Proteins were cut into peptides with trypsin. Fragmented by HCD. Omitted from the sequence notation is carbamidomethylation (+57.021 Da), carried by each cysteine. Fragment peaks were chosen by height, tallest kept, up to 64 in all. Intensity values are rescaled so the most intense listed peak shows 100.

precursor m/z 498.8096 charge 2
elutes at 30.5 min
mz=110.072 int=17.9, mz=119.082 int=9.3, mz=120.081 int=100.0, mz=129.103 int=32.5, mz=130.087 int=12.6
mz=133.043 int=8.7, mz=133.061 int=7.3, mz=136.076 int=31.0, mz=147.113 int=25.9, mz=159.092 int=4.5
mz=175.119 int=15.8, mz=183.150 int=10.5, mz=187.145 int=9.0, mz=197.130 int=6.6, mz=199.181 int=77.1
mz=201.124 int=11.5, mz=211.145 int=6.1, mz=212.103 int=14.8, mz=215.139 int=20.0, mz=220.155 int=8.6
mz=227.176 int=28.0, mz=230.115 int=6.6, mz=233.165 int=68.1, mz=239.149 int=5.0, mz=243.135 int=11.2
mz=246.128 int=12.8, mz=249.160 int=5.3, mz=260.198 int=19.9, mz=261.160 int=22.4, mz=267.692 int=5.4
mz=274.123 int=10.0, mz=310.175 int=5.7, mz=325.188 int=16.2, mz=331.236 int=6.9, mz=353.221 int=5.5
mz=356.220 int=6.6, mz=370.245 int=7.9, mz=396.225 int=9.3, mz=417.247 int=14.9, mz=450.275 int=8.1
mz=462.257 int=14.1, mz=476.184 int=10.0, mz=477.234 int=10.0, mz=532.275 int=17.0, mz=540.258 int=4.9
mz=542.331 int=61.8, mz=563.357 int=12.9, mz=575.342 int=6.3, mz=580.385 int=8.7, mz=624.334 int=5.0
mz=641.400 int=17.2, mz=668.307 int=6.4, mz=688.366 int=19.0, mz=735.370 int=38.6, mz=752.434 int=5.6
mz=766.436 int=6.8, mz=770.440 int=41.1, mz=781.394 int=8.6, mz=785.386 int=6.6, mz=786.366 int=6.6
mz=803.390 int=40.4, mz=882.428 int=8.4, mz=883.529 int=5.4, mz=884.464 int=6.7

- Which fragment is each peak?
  {"147.11": "y1 +K", "331.24": "y3 +LA", "542.33": "y5 +PN", "641.40": "y6 +V", "770.44": "y7 +E", "883.53": "y8 +L", "227.18": "b2 +LL", "356.22": "b3 +E", "129.10": "y1-H2O", "130.09": "y1-NH3", "201.12": "y2-NH3", "752.43": "y7-H2O", "199.18": "a2", "325.19": "internal PNL", "396.23": "internal PNLA"}

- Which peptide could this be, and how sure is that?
  LLEVPNLAK (0.99)

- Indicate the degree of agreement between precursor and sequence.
  The m/z should be 498.8080 in theory, so the error is +3.1 ppm.